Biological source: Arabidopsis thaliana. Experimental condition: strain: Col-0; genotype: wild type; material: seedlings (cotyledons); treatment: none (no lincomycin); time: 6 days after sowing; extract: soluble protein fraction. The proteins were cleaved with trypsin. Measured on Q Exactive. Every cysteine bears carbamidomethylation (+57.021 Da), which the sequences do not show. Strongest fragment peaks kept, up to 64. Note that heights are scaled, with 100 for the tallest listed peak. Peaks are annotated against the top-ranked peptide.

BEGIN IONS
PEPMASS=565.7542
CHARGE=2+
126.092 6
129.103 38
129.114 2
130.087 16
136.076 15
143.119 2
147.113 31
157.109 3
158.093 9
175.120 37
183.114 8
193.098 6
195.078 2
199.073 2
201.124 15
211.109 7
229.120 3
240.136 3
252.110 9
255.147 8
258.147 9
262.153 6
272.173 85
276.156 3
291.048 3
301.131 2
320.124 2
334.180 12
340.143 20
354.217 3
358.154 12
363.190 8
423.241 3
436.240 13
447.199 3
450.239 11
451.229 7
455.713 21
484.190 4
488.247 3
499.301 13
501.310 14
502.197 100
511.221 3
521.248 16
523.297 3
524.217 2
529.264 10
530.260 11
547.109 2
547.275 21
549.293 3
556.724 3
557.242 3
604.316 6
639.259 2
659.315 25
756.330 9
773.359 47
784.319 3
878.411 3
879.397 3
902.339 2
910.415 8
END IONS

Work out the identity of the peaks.
- 175.120: y1 +R
- 272.173: y2 +P
- 488.247: y4 +SE
- 659.315: y6 +GN
- 773.359: y7 +N
- 910.415: y8 +H
- 455.713: y8 2+
- 358.154: b3 +GYH
- 157.109: y1-H2O
- 158.093: y1-NH3
- 255.147: y2-NH3
- 756.330: y7-NH3
- 447.199: y8-NH3 2+
- 340.143: b3-H2O
- 193.098: a2
- 557.242: precursor-NH3 2+
- 252.110: int. HN
- 301.131: int. YH
- 129.114: immonium R
- 136.076: immonium Y

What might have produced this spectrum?
GYHNGNSEPR
ID confidence: high, 99%